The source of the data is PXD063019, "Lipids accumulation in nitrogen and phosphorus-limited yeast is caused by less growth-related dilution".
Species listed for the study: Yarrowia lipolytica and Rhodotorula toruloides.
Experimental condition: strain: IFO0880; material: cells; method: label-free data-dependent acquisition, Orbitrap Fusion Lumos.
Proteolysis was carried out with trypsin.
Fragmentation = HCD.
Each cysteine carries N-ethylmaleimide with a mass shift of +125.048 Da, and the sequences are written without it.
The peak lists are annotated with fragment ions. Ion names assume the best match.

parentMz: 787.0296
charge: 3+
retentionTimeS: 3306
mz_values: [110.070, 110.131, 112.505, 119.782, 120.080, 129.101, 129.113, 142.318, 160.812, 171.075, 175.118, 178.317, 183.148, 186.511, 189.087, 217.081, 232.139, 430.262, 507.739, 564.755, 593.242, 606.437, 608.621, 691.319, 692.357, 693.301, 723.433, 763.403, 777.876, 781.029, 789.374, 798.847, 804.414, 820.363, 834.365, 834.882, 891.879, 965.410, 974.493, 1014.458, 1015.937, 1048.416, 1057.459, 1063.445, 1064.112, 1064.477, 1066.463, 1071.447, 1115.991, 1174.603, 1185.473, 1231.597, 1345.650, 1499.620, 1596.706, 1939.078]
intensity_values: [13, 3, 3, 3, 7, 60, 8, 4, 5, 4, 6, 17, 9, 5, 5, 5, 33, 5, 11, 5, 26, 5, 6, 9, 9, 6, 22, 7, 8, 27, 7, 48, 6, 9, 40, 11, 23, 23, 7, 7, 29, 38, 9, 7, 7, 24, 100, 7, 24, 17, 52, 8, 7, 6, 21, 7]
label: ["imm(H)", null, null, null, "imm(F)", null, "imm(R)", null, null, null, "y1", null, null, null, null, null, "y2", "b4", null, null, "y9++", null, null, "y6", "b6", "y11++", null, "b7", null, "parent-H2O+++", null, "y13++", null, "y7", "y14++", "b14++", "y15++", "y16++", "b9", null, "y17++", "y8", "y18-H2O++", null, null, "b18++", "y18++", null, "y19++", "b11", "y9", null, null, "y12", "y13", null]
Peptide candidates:
1. KVTTFDAPNTVHCEWSADGR (secure)
Formula: C102H151N29O34S; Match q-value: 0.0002; Stretches of unproven order: T10-V11, W15-D18